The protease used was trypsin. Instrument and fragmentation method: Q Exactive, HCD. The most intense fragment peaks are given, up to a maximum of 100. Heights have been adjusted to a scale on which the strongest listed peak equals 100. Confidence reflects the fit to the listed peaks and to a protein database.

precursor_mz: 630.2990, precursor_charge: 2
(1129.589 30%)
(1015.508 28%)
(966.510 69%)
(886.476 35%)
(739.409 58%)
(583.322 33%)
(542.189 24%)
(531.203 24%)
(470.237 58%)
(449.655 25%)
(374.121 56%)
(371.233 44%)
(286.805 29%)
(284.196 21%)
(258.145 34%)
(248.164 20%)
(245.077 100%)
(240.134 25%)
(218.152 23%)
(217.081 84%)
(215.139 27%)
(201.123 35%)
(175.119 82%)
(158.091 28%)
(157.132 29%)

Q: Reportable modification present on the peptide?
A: Negative.

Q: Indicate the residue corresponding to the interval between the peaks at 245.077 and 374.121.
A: The two peaks differ by 129.044; this matches glutamate (E), residue mass 129.043.

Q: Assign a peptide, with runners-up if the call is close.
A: DEEFGVIHEGK 99%

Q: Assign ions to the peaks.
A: 245.077 = b(2), 217.081 = a(2), 739.409 = y(7), 470.237 = y(4), 374.121 = b(3), 886.476 = y(8), 583.322 = y(5), 1015.508 = y(9)